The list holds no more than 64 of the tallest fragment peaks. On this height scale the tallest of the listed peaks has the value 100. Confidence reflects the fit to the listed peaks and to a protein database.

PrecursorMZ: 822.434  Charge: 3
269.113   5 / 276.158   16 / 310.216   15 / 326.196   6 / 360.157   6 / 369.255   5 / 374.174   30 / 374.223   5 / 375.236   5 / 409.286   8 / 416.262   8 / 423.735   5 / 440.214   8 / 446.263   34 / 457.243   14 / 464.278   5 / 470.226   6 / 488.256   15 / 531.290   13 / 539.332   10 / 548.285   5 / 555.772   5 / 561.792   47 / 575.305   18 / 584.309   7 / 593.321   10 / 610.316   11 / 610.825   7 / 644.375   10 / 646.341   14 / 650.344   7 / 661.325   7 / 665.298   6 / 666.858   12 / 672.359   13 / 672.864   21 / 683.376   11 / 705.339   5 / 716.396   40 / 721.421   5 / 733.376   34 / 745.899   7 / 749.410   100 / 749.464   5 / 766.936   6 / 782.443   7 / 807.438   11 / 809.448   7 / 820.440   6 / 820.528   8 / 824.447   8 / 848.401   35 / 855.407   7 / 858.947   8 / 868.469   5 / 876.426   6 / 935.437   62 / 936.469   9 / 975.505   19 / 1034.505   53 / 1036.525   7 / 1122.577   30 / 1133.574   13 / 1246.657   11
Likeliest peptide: GHRIEGVPEFPLVVSDSAEGIEK
Confidence: 0.99
PTMs: none; Formula: C109H173N29O36; Monoisotopic mass: 2464.2598 Da; Cleavages seen: 17 of 22; Order taken from the database: G1-I4, G20-I21, E22-K23
Peaks accounted for:
276.158: y2
310.216: int. PLV
374.174: int. PEF
409.286: int. PLVV
423.735: b8^2
446.263: y4
464.278: b4
488.256: b9^2
561.792: b10^2
575.305: y5
584.309: int. PEFPL
593.321: b5
610.316: b11^2
646.341: y6
650.344: b6
666.858: b12^2
672.359: y13^2
683.376: int. PEFPLV
716.396: b13^2
733.376: y7
745.899: y14^2
749.410: b7
809.448: b15^2
848.401: y8
858.947: y16^2
935.437: y9
975.505: b9
1034.505: y10
1122.577: b10
1133.574: y11
1246.657: y12

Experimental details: The material is from Hordeum vulgare. The study characterises the proteome of barley mitotic metaphase chromosomes purified by flow cytometric sorting, testing several nuclease-assisted protein extraction and peptide fractionation protocols. Enrichment of chromosomal proteins was assessed against the original root-tip homogenate and the chromosome-depleted fraction. Recorded for this sample: strain: Morex. The peptides result from digestion with trypsin. Analysis was carried out on maXis.